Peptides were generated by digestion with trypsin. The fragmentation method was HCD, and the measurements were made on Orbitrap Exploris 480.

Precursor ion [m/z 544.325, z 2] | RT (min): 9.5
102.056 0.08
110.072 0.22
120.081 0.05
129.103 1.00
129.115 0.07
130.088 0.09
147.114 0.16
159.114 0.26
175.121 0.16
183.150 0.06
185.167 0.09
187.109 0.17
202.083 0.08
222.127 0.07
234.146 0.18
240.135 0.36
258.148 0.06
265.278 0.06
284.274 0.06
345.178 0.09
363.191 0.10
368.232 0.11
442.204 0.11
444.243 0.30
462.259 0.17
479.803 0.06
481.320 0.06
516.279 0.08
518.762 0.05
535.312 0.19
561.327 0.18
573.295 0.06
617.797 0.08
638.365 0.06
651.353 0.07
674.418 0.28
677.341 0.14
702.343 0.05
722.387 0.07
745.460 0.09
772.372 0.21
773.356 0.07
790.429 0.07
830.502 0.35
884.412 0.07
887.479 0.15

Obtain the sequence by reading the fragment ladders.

Precursor m/z = 544.325, charge = 2+, neutral mass = 1086.635 Da.

From the C-terminus, the y series, with water plus one proton (19.018) as its origin:
y1 147.114: +128.096 = K
y2 234.146: +87.032 = S
y3 363.191: +129.045 = E
y4 462.259: +99.068 = V
y5 561.327: +99.068 = V
y6 674.418: +113.091 = L/I
y? 830.502: +156.084 = possibly R, or G + V (order not shown)
Remaining mass between the last y ion and MH+: 257.14 = possibly E + K, or R + T (order not shown)

Together the steps give [257.14 Da][156.084 Da]LVVESK, with each open stretch written as its mass. Read L as L or I.

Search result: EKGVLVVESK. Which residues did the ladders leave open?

257.14 Da is EK, whose residues add up to 257.138.
156.084 Da is GV, whose residues add up to 156.090.
Its calculated mass is 1086.628 Da, and the precursor gives 1086.635.

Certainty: 0.99
Interpreted peaks: {"y1-H2O": 129.103, "b2-H2O": 240.135, "y8": 830.502, "y4-H2O": 444.243, "y6": 674.418, "precursor-H2O++": 535.312, "y2": 234.146, "y5": 561.327, "y4": 462.259, "y1": 147.114, "y3": 363.191, "y1-NH3": 130.088, "y3-H2O": 345.178, "a1": 102.056, "y9++": 479.803, "b2": 258.148}